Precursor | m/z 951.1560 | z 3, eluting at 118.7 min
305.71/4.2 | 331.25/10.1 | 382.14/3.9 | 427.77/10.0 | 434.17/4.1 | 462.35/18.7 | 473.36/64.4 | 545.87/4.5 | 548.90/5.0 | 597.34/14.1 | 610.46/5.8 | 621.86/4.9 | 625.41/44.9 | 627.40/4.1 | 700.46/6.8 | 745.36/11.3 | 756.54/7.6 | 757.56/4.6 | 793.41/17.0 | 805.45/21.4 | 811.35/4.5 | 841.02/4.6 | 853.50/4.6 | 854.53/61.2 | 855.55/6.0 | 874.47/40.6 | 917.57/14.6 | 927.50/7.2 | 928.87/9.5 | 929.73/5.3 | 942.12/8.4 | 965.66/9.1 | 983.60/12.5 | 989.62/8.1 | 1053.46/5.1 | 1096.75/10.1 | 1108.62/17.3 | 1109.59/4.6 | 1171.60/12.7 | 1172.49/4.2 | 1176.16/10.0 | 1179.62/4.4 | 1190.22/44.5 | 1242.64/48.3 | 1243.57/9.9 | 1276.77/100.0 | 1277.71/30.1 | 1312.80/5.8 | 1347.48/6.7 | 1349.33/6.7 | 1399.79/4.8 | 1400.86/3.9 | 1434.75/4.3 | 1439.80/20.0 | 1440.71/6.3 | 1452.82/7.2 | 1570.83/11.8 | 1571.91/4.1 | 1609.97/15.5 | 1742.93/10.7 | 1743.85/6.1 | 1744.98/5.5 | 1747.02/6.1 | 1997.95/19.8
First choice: [+229.1629]-QDGSQEAPEAPLSSELEPFHPK[+229.1629]
Probability: 99%
Mods: a TMT 6/10/11-plex tag on the N-terminus and a TMT 6/10/11-plex tag on K22
Elemental formula: C120[13C]8H197N29[15N]2O42
Explained intensity: 54%
Bonds covered: 11 of 21
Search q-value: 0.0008
Protein's organism: Homo sapiens
Precursor neutral mass: 2850.446 Da
Fragment ions:
| m/z | ion |
|---|---|
| 305.71 | y3++ |
| 427.77 | y5++ |
| 473.36 | y2 |
| 548.90 | y7++ |
| 610.46 | y3 |
| 621.86 | b10++ |
| 700.46 | y10++ |
| 745.36 | b5 |
| 805.45 | y12++ |
| 841.02 | y13++ |
| 854.53 | y5 |
| 855.55 | y5 13C |
| 874.47 | b6 |
| 917.57 | a7 |
| 927.50 | b7-H2O |
| 965.66 | y6-H2O |
| 983.60 | y6 |
| 989.62 | y16++ |
| 1096.75 | y7 |
| 1171.60 | b9 |
| 1172.49 | b9 13C |
| 1190.22 | y20++ or b20++ |
| 1242.64 | b10 |
| 1243.57 | b10 13C |
| 1312.80 | y9 |
| 1399.79 | y10 |
| 1400.86 | y10 13C |
| 1434.75 | b12-H2O |
| 1452.82 | b12 |
| 1609.97 | y12 |
| 1997.95 | b17 |

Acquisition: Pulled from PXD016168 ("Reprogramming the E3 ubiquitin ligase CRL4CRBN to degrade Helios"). The material is from Homo sapiens. Sample conditions: run type: fraction series; strain: Jurkat; material: cells; health: T-cell acute lymphoblastic leukemia cell line; time: 4 hours; tmt channels: vehicle (DMSO) x3, ALV1 1 µM, ALV2 1 µM; fraction: 24. Digestion of the proteins employed trypsin. Note that the data were acquired on Orbitrap Fusion Lumos with CID fragmentation. Fragment tolerance: 0.5 m/z.